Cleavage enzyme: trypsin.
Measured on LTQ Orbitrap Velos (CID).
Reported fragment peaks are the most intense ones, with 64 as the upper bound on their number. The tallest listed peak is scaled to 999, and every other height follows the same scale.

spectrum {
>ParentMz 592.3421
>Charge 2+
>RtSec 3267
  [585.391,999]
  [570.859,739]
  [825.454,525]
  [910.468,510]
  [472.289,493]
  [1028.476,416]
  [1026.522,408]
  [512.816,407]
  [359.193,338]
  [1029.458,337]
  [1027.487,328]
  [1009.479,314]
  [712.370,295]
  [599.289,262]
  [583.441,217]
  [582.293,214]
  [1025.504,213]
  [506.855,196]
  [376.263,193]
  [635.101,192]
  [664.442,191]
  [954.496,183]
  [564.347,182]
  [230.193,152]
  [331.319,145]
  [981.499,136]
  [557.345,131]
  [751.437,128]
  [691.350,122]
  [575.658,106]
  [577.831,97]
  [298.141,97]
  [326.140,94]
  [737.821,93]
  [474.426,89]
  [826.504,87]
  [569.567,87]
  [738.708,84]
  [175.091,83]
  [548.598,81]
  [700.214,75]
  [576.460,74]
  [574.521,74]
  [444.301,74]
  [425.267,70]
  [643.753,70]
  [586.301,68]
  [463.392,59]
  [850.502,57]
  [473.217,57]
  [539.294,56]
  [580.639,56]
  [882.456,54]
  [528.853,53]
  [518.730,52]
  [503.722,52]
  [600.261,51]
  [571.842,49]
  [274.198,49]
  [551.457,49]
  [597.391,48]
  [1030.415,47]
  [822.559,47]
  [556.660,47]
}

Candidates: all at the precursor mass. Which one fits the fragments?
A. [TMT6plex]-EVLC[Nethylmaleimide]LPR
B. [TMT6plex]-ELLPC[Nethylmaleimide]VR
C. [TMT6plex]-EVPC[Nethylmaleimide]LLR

Choice B, [TMT6plex]-ELLPC[Nethylmaleimide]VR. Looking at matched b and y ions, we get 1 for A, 4 for B and 1 for C.

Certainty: 99%
Assignments:
825.454  y6
472.289  b2
712.370  y5
599.289  y4